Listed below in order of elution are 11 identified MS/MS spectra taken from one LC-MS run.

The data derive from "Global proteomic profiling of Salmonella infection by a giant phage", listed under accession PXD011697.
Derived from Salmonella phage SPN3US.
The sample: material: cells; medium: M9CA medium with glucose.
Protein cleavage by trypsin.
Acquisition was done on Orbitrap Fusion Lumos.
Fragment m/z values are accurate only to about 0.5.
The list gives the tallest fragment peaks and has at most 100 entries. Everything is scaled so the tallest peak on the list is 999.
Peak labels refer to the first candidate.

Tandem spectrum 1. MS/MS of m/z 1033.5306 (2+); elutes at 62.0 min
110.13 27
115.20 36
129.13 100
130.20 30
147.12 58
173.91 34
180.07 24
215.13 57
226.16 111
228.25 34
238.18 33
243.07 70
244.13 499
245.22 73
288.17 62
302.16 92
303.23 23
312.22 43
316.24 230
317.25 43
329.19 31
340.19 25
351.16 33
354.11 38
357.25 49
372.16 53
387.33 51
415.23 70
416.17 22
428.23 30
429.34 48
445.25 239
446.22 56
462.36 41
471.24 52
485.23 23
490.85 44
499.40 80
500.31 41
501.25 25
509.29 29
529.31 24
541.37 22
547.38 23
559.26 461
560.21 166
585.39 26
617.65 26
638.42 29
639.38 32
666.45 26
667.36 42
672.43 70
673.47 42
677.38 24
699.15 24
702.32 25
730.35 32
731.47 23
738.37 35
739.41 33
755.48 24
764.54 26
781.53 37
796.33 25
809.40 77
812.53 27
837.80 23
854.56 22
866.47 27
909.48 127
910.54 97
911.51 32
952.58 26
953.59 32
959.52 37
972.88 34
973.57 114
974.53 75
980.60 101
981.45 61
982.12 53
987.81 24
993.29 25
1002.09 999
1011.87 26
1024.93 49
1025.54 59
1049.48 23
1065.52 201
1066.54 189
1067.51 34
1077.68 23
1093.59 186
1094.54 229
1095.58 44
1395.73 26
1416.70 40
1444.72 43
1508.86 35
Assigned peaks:
147.12 → y1
244.13 → y2
462.36 → y3
559.26 → y4
672.43 → y5
973.57 → y8
228.25 → b2
357.25 → b3
428.23 → b4
499.40 → b5
667.36 → b7
738.37 → b8
809.40 → b9
866.47 → b10
980.60 → b12
1093.59 → b13
226.16 → y2-H2O
445.25 → y3-NH3
541.37 → y4-H2O
340.19 → b3-NH3
329.19 → a3
471.24 → a5
639.38 → a7
781.53 → a9
1065.52 → a13
129.13 → a1 or y1-H2O
446.22 → y3-NH3 M+1
560.21 → y4 M+1
974.53 → y8 M+1
981.45 → b12 M+1
Suggested sequence: RAEAAPAAAGGGIPGM(ox)LPW(diox)PK (confidence 90%)

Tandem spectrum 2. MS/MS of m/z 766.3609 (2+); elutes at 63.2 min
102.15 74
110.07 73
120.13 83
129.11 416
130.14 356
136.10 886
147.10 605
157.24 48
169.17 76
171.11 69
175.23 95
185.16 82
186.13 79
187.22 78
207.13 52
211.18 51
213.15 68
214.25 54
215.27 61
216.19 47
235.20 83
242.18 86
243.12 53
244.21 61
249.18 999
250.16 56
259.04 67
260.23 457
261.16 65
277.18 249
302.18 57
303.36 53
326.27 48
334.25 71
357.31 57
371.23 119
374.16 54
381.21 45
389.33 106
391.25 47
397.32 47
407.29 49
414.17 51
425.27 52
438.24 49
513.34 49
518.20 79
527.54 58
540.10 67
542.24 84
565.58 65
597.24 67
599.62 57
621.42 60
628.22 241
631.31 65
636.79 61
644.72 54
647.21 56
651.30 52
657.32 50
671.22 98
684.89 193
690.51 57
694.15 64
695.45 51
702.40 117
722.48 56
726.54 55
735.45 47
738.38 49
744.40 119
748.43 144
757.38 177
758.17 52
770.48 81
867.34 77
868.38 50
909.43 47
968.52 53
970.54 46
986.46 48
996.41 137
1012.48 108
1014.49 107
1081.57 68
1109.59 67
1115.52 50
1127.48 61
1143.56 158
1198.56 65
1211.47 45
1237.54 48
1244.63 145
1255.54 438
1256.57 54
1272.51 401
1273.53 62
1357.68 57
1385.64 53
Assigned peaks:
147.10 → y1
260.23 → y2
389.33 → y3
518.20 → y4
647.21 → y5
748.43 → y6
1012.48 → y8
1198.56 → y10
1255.54 → y11
628.22 → y11²⁺
684.89 → y12²⁺
277.18 → b2
334.25 → b3
391.25 → b4
671.22 → b6
1014.49 → b9
1143.56 → b10
1272.51 → b11
1385.64 → b12
129.11 → y1-H2O
242.18 → y2-H2O
371.23 → y3-H2O
1237.54 → y11-H2O
867.34 → b8-H2O
996.41 → b9-H2O
249.18 → a2
986.46 → a9
1115.52 → a10
1244.63 → a11
1357.68 → a12
757.38 → p-H2O²⁺
868.38 → b8-H2O M+1
1256.57 → y11 M+1
1273.53 → b11 M+1
Suggested sequence: YLGGEELTEEEIK plus a sodium ion in place of a proton (+21.982 Da), site not determined (confidence 90%)

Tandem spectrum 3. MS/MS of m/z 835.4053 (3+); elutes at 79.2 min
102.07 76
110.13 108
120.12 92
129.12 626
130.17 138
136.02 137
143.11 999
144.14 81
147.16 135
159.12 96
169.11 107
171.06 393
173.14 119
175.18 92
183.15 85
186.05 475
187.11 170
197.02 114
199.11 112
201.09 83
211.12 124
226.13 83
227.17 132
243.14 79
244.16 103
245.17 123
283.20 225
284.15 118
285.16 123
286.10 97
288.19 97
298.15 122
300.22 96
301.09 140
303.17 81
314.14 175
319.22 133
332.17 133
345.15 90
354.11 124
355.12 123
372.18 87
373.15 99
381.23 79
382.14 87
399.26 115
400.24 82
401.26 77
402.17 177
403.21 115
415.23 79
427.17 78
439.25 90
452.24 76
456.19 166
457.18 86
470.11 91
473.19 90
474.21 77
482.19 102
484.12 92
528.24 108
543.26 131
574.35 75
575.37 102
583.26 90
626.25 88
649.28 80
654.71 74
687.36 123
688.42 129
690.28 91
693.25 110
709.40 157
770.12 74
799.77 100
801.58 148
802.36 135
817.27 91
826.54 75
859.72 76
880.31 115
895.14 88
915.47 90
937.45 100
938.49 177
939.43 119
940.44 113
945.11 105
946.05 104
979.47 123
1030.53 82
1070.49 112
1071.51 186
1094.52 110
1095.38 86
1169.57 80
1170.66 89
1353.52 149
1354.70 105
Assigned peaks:
147.16 → y1
319.22 → y3
456.19 → y4
543.26 → y5
690.28 → y6
880.31 → y7
979.47 → y8
1094.52 → y9
709.40 → y12²⁺
859.72 → y15²⁺
895.14 → y16²⁺
171.06 → b2
300.22 → b3
415.23 → b4
649.28 → b13²⁺
129.12 → y1-H2O
244.16 → y2-H2O
439.25 → y4-NH3
1170.66 → b22-H2O²⁺
143.11 → a2
110.13 → immonium H
1095.38 → y9 M+1
Suggested sequence: GIEDSLTADGKPLLDVW(kyn)M(ox)SHGDK (confidence 90%)

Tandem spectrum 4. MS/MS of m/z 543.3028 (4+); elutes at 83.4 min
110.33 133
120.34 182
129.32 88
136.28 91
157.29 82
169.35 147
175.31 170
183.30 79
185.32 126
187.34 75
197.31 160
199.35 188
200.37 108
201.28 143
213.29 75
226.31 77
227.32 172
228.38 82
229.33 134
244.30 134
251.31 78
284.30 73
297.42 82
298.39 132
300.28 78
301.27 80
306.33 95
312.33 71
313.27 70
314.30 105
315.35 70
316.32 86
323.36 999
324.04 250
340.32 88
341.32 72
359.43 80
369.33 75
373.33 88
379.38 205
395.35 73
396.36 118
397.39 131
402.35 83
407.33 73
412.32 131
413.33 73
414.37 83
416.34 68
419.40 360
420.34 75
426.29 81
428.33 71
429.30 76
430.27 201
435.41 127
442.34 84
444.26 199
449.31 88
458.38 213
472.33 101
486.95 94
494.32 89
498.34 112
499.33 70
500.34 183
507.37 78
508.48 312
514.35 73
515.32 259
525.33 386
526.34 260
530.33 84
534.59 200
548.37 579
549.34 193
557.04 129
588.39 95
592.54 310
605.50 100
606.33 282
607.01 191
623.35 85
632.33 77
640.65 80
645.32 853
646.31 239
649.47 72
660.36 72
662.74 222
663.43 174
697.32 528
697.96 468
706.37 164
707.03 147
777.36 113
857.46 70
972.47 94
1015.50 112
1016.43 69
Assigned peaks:
175.31 → y1
306.33 → y2
419.40 → y3
548.37 → y4
645.32 → y5
323.36 → y5²⁺
697.32 → y12²⁺
185.32 → b2
298.39 → b3
435.41 → b4
777.36 → b7
1015.50 → b9
508.48 → b9²⁺
557.04 → b10²⁺
606.33 → b11²⁺
706.37 → b13²⁺
407.33 → a4
157.29 → a2 or y1-H2O
530.33 → y4-H2O or b5-H2O
110.33 → immonium H
420.34 → y3 M+1
549.34 → y4 M+1
646.31 → y5 M+1
1016.43 → b9 M+1
Suggested sequence: IAIHLNDTHPVLSIPELMR via the M+1 peak (confidence 99%)

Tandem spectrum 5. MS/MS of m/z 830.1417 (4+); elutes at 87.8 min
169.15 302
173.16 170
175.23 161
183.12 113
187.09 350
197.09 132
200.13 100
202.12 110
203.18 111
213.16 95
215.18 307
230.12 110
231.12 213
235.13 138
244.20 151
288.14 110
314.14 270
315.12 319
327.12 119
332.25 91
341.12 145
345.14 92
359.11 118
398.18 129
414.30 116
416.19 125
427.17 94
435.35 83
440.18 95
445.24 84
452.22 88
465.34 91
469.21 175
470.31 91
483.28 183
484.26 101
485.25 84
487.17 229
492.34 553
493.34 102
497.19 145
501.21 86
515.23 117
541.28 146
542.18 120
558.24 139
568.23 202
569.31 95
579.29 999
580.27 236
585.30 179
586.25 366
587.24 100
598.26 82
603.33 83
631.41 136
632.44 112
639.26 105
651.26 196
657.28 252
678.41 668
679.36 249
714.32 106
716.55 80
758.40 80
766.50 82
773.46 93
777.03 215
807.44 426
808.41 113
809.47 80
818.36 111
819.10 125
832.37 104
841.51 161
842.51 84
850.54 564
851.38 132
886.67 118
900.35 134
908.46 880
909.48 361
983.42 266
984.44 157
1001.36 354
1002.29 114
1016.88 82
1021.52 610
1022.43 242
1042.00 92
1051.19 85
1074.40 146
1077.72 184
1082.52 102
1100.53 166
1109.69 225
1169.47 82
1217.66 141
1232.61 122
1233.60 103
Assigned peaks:
175.23 → y1
288.14 → y2
435.35 → y3
492.34 → y4
579.29 → y5
678.41 → y6
807.44 → y7
908.46 → y8
1021.52 → y9
1217.66 → y11
850.54 → y15²⁺
1109.69 → y19²⁺
230.12 → b3
359.11 → b4
487.17 → b5
586.25 → b6
657.28 → b7
714.32 → b8
900.35 → b10
1001.36 → b11
1100.53 → b12
1051.19 → b20²⁺
341.12 → b4-H2O
469.21 → b5-H2O
568.23 → b6-H2O
639.26 → b7-H2O
983.42 → b11-H2O
202.12 → a3
558.24 → a6
493.34 → y4 M+1
569.31 → b6-H2O M+1
580.27 → y5 M+1
587.24 → b6 M+1
679.36 → y6 M+1
808.41 → y7 M+1
909.48 → y8 M+1
984.44 → b11-H2O M+1
1002.29 → b11 M+1
1022.43 → y9 M+1
Suggested sequence: GDGEQVAGGETVANW(diox)DPHTM(ox)PVITEVSGFIR (confidence 85%)

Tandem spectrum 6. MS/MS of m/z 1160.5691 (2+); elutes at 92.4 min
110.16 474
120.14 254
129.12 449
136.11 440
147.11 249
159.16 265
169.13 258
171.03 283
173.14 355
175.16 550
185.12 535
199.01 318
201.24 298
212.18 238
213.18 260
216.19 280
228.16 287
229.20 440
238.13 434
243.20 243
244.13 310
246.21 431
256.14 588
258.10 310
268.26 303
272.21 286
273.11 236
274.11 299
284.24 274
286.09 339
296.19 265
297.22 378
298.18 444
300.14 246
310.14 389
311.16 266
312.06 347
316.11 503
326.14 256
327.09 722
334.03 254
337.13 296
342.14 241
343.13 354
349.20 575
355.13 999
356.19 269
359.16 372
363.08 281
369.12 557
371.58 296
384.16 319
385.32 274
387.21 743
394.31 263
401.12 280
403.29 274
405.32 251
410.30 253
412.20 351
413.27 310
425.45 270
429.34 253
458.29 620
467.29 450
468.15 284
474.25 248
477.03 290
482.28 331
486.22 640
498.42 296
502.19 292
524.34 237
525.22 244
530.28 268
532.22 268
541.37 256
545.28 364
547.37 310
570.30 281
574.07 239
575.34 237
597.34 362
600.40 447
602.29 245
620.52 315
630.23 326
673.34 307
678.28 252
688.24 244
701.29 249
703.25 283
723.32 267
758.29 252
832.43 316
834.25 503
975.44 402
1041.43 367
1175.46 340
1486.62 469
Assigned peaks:
175.16 → y1
545.28 → y4
701.29 → y6
832.43 → y7
975.44 → y8
1175.46 → y10
1486.62 → y13
229.20 → b2
316.11 → b3
387.21 → b4
486.22 → b5
834.25 → b8
298.18 → b3-H2O
369.12 → b4-H2O
525.22 → b6-H2O
688.24 → b7-H2O
201.24 → a2
678.28 → a7
136.11 → immonium Y
Suggested sequence: MPSAVGYQPTLAEE(me)MGVLQER (confidence 85%)

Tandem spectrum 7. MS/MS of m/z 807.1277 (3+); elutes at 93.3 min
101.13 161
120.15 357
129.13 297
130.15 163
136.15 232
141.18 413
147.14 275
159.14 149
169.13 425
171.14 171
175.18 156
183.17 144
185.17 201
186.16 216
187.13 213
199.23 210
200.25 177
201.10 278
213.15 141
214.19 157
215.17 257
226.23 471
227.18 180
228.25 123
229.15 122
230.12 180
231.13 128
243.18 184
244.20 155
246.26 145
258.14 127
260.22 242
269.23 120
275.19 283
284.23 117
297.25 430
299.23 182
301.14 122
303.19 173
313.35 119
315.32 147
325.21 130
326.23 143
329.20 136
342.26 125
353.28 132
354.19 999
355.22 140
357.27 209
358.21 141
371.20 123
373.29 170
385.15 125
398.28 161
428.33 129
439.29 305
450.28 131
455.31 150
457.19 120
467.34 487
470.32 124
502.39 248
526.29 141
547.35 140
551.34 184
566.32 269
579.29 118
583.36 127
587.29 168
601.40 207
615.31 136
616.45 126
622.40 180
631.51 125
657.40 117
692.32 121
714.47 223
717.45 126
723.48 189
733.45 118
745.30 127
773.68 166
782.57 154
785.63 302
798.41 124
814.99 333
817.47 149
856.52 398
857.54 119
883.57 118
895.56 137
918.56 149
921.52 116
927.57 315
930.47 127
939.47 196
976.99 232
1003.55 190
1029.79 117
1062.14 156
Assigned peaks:
147.14 → y1
260.22 → y2
373.29 → y3
502.39 → y4
601.40 → y5
714.47 → y6
785.63 → y7
856.52 → y8
1003.55 → y9
814.99 → y15²⁺
927.57 → y17²⁺
976.99 → y18²⁺
1062.14 → y20²⁺
169.13 → b2
297.25 → b3
354.19 → b4
467.34 → b5
566.32 → b6
782.57 → b15²⁺
129.13 → y1-H2O
243.18 → y2-NH3
450.28 → b5-NH3
141.18 → a2
269.23 → a3
326.23 → a4
439.29 → a5
355.22 → b4 M+1
857.54 → y8 M+1
Suggested sequence: (+26)-AAQGIVPKPLDATQM(ox)AALVELLK (confidence 90%)

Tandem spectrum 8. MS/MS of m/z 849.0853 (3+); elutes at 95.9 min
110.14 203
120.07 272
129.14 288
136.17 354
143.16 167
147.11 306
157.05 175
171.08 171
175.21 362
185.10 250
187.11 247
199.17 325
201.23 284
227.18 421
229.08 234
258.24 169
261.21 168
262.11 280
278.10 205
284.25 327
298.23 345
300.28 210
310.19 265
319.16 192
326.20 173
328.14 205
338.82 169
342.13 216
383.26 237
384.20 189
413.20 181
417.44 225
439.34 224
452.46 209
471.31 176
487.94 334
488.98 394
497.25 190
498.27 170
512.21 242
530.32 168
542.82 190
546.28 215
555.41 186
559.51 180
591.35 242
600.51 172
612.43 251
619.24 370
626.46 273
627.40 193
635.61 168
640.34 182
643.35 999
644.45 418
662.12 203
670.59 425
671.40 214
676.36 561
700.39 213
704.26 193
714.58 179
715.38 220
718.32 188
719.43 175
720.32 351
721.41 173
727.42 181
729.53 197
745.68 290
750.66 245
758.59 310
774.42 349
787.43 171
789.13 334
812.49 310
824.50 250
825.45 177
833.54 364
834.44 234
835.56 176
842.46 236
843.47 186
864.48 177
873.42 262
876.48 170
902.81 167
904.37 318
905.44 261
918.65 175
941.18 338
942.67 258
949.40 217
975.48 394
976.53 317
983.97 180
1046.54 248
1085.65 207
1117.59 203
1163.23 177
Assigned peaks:
175.21 → y1
262.11 → y2
591.35 → y5
720.32 → y6
833.54 → y7
417.44 → y7²⁺
904.37 → y8
975.48 → y9
1046.54 → y10
1117.59 → y11
559.51 → y11²⁺
201.23 → b2
842.46 → b8
750.66 → b15²⁺
824.50 → b8-H2O
670.59 → b13-H2O²⁺
812.49 → b17-H2O²⁺
729.53 → b7 or y15-H2O²⁺
721.41 → y6 M+1
834.44 → y7 M+1
Suggested sequence: VTQQNASLVEESAAAAAALEEQ(deam)ASR (confidence 95%)

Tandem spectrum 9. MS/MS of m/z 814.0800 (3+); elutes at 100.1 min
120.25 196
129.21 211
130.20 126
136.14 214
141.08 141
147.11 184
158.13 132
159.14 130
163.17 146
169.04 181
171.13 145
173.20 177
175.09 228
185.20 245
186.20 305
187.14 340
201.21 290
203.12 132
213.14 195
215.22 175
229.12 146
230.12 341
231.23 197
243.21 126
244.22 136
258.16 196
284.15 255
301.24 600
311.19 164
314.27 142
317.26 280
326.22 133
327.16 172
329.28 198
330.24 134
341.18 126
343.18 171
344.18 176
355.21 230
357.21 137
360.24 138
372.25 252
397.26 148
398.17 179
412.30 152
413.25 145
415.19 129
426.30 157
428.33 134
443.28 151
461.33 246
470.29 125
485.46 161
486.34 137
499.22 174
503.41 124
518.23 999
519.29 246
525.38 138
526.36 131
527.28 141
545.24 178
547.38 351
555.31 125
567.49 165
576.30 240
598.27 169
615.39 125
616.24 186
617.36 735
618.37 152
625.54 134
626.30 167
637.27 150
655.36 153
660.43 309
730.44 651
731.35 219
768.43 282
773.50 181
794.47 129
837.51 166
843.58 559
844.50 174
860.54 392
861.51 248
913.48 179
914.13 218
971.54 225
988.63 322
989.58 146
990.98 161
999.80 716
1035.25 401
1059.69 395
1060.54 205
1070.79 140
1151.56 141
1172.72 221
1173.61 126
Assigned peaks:
147.11 → y1
317.26 → y3
547.38 → y5
660.43 → y6
773.50 → y7
860.54 → y8
988.63 → y9
1059.69 → y10
1172.72 → y11
999.80 → y20²⁺
1035.25 → y21²⁺
1070.79 → y22²⁺
186.20 → b2
301.24 → b3
372.25 → b4
443.28 → b5
637.27 → b7
129.21 → y1-H2O
243.21 → y2-NH3
428.33 → y4-H2O
843.58 → y8-NH3
284.15 → b3-NH3
355.21 → b4-NH3
1151.56 → b13-H2O
158.13 → a2
344.18 → a4
844.50 → y8-NH3 M+1
861.51 → y8 M+1
989.58 → y9 M+1
1060.54 → y10 M+1
1173.61 → y11 M+1
Suggested sequence: ANDAAGDGTTTATVLAQSIITEGLK with a sodium ion in place of a proton (+21.982 Da); the site is not settled (confidence 90%)

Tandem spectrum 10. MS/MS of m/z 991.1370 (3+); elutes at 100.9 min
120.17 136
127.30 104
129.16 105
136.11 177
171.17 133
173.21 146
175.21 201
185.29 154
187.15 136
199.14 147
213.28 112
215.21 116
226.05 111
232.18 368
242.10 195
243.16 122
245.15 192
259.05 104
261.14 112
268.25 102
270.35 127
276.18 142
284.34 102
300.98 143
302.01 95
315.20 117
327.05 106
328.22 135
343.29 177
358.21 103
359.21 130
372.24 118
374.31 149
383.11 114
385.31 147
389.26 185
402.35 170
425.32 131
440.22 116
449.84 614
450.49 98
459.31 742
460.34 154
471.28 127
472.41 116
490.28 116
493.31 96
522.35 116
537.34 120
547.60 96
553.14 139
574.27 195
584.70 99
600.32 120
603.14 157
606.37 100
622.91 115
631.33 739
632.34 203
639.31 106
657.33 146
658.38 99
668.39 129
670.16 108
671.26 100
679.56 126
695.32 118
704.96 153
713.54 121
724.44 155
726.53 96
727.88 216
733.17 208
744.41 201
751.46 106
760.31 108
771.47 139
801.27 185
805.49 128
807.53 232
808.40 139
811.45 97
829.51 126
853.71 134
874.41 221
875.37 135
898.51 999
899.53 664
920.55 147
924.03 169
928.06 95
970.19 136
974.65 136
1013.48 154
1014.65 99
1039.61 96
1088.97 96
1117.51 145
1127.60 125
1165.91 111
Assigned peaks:
175.21 → y1
232.18 → y2
402.35 → y4
459.31 → y5
574.27 → y6
631.33 → y7
744.41 → y8
898.51 → y10
449.84 → y10²⁺
1013.48 → y11
1127.60 → y12
807.53 → y16²⁺
129.16 → b2
242.10 → b3
874.41 → b9
328.22 → y3-NH3
460.34 → y5 M+1
632.34 → y7 M+1
875.37 → b9 M+1
899.53 → y10 M+1
1014.65 → y11 M+1
Suggested sequence: GALEAM(ox)GLDLEELIDEENDPGLGN(deam)GGLGR (confidence 98%)

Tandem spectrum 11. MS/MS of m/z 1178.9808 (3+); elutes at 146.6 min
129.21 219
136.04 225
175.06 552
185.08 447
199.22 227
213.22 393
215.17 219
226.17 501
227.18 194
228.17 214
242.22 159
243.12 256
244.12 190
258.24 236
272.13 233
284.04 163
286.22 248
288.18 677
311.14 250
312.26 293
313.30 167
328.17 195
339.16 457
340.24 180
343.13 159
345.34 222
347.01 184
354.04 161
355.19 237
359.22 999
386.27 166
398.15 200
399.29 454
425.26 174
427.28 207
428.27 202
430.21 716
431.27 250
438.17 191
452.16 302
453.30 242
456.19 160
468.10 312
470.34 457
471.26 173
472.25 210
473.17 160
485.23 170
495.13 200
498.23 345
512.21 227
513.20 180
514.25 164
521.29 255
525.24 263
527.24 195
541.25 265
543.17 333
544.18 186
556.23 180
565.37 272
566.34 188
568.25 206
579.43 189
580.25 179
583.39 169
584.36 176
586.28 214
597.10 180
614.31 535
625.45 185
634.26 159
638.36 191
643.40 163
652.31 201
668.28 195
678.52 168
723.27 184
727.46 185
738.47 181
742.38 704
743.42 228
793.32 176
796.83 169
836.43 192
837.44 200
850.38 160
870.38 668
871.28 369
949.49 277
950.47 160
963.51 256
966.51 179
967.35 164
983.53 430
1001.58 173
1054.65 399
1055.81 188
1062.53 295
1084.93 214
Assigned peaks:
175.06 → y1
288.18 → y2
359.22 → y3
430.21 → y4
543.17 → y5
614.31 → y6
742.38 → y7
870.38 → y8
983.53 → y9
1054.65 → y10
213.22 → b2
312.26 → b3
427.28 → b4
498.23 → b5
723.27 → b7
836.43 → b8
949.49 → b9
1062.53 → b10
525.24 → y5-H2O
966.51 → y9-NH3
185.08 → a2
431.27 → y4 M+1
743.42 → y7 M+1
871.28 → y8 M+1
950.47 → b9 M+1
1055.81 → y10 M+1
Suggested sequence: VLVDAPQILILDEATASIDSGTEQAIQQALAAIR via the M+1 peak (confidence 98%)